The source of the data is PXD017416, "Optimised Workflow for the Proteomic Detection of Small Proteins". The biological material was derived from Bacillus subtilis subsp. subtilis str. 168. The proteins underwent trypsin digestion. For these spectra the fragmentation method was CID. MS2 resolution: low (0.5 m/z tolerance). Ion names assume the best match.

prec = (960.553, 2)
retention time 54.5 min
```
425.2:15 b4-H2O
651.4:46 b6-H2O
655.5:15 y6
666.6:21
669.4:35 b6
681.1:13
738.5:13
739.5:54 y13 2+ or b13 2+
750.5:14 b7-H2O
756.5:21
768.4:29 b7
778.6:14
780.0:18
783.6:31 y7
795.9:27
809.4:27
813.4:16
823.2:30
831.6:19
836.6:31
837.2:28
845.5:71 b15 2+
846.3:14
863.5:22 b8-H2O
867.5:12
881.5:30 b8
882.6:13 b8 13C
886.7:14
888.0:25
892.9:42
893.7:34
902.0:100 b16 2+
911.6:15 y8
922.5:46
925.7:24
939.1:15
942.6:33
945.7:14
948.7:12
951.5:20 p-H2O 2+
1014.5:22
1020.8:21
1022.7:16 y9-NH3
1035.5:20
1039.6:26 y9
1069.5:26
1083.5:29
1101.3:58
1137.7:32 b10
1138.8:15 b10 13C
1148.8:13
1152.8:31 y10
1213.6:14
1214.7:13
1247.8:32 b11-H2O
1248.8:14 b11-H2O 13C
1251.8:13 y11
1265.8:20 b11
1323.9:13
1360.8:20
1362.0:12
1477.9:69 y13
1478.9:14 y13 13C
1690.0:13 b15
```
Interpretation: LDTLPEVIQQKPDLVIV, high, 99%
Mods: none; Chemical formula: C88H150N20O27; Calculated monoisotopic mass: 1919.0979 Da; Intensity explained: 49%; Cleavages seen: 9 of 16; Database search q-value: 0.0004; Species: Bacillus subtilis